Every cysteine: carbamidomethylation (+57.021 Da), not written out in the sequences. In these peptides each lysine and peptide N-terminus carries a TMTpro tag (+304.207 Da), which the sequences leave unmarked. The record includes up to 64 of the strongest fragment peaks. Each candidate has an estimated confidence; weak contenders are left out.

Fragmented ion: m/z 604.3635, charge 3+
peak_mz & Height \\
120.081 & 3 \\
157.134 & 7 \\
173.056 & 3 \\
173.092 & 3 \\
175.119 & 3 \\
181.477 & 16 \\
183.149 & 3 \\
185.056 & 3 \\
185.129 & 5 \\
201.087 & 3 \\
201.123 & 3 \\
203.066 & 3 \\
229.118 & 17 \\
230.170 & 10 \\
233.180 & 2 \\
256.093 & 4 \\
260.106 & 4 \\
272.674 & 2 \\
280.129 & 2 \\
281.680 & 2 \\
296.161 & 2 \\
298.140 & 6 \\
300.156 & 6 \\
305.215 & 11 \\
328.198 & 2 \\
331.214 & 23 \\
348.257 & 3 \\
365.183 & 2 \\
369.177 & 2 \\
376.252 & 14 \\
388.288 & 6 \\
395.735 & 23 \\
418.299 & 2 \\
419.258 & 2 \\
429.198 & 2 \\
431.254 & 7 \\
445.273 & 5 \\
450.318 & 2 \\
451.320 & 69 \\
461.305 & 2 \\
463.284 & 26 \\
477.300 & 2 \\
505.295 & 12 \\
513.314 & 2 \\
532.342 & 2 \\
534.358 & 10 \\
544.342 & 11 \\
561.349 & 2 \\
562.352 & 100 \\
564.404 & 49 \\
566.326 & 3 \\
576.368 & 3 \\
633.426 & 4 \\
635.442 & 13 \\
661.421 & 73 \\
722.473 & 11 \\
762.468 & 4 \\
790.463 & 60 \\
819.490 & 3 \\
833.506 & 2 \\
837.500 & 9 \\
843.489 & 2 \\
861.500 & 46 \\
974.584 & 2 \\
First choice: ASVVEALDSALK (99%)
Modifications: only the fixed ones | Formula: C68[13C]14H141N15[15N]4O25 | Calculated mass: 1810.0697 Da | Precursor error: -0.6 ppm | Bonds covered: 11 of 11 | Protein: Sorbin and SH3 domain-containing protein 2 (Sorbs2, Q3UTJ2) | Position in protein: 804-815 | Organism: Mus musculus | Order not shown by the fragments: none
Peaks accounted for: y1 = 451.32 | y2 = 564.40 | y3 = 635.44 | y4 = 722.47 | y5 = 837.50 | y5++ = 419.26 | b1 = 376.25 | b2 = 463.28 | b3 = 562.35 | b4 = 661.42 | b5 = 790.46 | b6 = 861.50 | b7 = 974.58 | y5-H2O = 819.49 | b2-H2O = 445.27 | b3-H2O = 544.34 | b6-H2O = 843.49 | a1 = 348.26 | a3 = 534.36 | a4 = 633.43 | a5 = 762.47 | a6 = 833.51 | internal-AL-CO = 157.13 | internal-EA-CO = 173.09 | internal-DS-H2O = 185.06 | internal-AL = 185.13 | internal-EA = 201.09 | internal-VE-CO = 201.12 | internal-DS = 203.07 | internal-VE = 229.12 | internal-VEA = 300.16 | internal-EALD = 429.20 | tag ion = 305.22

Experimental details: The study's record names Homo sapiens and Mus musculus. Experimental condition: run type: fraction series; material: hippocampus; tmt channels: wild type and Crbn knockout mice (4 each); fraction: 14. Digested with trypsin. Data were collected with HCD fragmentation on Orbitrap Eclipse.